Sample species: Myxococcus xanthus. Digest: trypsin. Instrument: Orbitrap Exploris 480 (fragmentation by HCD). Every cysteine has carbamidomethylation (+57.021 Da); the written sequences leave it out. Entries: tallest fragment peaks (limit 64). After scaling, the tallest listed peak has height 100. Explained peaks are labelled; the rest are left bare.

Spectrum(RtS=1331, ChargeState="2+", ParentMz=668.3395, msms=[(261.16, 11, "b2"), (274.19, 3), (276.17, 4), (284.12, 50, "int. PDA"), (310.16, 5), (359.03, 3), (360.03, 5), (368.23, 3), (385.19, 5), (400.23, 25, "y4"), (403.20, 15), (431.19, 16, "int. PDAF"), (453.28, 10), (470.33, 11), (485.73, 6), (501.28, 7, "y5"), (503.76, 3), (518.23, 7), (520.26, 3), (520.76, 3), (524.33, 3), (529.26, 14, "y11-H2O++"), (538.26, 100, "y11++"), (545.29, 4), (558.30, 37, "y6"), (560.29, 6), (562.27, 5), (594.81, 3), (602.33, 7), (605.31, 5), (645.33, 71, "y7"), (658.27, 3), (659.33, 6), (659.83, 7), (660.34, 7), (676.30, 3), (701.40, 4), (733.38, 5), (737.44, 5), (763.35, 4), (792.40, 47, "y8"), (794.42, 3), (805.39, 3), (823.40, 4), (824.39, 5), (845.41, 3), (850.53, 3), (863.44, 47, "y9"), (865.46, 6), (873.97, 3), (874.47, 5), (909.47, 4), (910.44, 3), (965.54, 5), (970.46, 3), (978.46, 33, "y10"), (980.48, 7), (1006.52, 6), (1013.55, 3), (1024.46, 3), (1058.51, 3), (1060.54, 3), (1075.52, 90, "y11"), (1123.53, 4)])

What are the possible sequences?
{"FIPDAFSGTPGAR": "99%"}

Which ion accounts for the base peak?
m/z 538.26 is labelled y11++, which refers to the last 11 residues (PDAFSGTPGAR), charge 2+.